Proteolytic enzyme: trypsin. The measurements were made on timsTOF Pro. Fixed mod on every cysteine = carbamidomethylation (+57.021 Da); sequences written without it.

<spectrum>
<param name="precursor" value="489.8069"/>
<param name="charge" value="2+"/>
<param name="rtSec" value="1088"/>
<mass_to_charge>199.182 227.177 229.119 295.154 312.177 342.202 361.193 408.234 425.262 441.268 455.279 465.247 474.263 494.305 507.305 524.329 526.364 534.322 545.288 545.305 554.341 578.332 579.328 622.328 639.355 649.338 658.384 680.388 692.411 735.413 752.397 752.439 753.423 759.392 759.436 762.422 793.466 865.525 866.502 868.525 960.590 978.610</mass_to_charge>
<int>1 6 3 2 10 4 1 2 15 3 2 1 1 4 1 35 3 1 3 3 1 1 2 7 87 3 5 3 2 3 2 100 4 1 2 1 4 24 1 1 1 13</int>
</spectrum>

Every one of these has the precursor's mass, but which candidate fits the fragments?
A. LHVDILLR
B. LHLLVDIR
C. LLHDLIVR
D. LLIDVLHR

Answer: D (LLIDVLHR). For the b and y ions, the match counts are 3 for A, 1 for B, 3 for C and 8 for D.

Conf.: 99%
Annotation: y2 at 312.18, y3 at 425.26, y4 at 524.33, y5 at 639.36, y6 at 752.44, y7 at 865.53, b2 at 227.18, b4 at 455.28, y2-NH3 at 295.15, y3-NH3 at 408.23, y4-NH3 at 507.31, y5-NH3 at 622.33, y6-NH3 at 735.41, a2 at 199.18, p at 978.61, internal-ID at 229.12, internal-LID at 342.20, internal-LIDV at 441.27, internal-DVLH at 465.25